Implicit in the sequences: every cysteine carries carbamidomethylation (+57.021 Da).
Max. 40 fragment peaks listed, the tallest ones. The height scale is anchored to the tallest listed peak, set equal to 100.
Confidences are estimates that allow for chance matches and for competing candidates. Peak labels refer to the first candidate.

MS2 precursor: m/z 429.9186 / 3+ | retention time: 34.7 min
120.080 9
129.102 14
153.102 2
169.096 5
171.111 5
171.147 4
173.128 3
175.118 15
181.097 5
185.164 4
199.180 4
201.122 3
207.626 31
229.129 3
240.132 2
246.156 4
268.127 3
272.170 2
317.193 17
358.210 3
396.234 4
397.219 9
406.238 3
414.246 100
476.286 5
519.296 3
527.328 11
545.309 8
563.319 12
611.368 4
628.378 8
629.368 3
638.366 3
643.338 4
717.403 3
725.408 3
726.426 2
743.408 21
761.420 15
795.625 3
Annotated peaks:
- 120.08: immonium F
- 169.10: internal PA
- 173.13: internal TV-CO
- 175.12: y1
- 201.12: internal TV
- 207.63: y4++
- 229.13: y2-NH3
- 240.13: internal PAA
- 246.16: y2
- 317.19: y3
- 396.23: y4-H2O
- 397.22: y4-NH3
- 414.25: y4
- 476.29: b4
- 527.33: y5
- 545.31: b5-H2O
- 563.32: b5
- 628.38: y6
- 643.34: b6-NH3
- 743.41: b7-H2O
- 761.42: b7
Best candidate: KTVFSPTLPAAR - confident
Modified residues: none | Molecular formula: C59H98N16O16 | Explained intensity: 80% | Backbone bonds with an ion: 8 of 11 | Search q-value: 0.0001 | Species: Homo sapiens

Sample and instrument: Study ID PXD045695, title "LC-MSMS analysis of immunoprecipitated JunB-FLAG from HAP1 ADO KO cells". The specimen is from Homo sapiens. Sample conditions: strain: HAP1; material: cells; genotype: ADO knockout, transfected with JUNB-FLAG plasmid; health: chronic myelogenous leukemia derived cell line; treatment: non-targeting control siRNA; dose: 25 nM siRNA; medium: IMDM; extract: JUNB-FLAG immunoprecipitation (Flag-Trap), Arg-C digest. Spectra were acquired by HCD fragmentation; the instrument was Orbitrap Eclipse.